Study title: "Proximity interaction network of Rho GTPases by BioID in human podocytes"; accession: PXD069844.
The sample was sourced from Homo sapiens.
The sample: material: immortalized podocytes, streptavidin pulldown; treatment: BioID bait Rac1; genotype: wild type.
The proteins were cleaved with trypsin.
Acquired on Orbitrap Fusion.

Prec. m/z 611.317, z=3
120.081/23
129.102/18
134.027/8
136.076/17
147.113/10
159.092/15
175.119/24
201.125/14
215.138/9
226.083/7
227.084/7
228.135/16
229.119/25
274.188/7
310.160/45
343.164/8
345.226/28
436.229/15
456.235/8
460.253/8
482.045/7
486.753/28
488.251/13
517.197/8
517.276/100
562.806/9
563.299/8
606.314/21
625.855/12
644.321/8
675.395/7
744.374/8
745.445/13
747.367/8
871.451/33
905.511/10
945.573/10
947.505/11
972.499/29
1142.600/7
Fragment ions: y1+ +R at 175.12 | y2+ +V at 274.19 | y3+ +A at 345.23 | y4+ +D at 460.25 | y5+ +G at 517.28 | y6+ +K[Biotin] at 871.45 | y6++ at 436.23 | y7+ +T at 972.50 | y7++ at 486.75 | y9+ +GL at 1142.60 | b2+ +LD at 229.12 | b7+ at 747.37 | b12++ at 744.37 | y9-H2O++ at 562.81 | y9-NH3++ at 563.30 | y10-H2O++ at 606.31 | a2+ at 201.13 | int. LT at 215.14 | int. VQ at 228.14 | int. DVQ at 343.16 | immonium F at 120.08
Best hit: LDVQFSGLTK[Biotin]GDAVR
Match confidence: probable, 90%
Mods: biotinylation on K10; Chemical formula: C80H130N22O25S; Calculated mass: 1830.9298 Da; Intensity explained: 64%; Cleavages seen: 10 of 14; Protein match: Filamin-A (FLNA, P21333); Protein positions: 907-921; Organism: Homo sapiens; Precursor neutral mass: 1830.929 Da; Residues the ladder does not order: L1-D2, V3-S6